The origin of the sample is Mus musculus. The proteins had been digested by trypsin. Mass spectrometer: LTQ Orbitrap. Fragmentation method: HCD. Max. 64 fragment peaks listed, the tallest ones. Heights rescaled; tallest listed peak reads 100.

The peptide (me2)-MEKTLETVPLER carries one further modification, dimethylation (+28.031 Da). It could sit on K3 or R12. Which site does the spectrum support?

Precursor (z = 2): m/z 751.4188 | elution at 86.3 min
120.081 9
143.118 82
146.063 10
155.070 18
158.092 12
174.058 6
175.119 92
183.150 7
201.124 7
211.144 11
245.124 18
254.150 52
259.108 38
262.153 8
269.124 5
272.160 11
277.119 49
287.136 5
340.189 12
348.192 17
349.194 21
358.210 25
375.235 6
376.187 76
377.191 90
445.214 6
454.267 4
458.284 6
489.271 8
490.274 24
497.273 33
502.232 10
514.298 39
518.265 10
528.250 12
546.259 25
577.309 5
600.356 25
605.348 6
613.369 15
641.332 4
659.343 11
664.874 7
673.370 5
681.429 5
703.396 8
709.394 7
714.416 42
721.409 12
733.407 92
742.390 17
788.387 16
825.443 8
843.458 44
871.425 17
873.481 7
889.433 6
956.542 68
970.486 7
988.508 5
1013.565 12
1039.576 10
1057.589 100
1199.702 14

The observation of y1 at 175.119, y8 at 956.542 and y9 at 1057.589 is consistent with K3 and inconsistent with R12. site: K3 | peptide: (me2)-MEK(me2)TLETVPLER.

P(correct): 90%
Peak assignments:
158.09  y1-NH3
175.12  y1
287.14  y2-NH3
340.19  internal PLE
349.19  y6-NH3^2
497.27  y4-NH3
514.30  y4
613.37  y5
714.42  y6
825.44  y7-H2O
843.46  y7
956.54  y8
1039.58  y9-H2O
1057.59  y9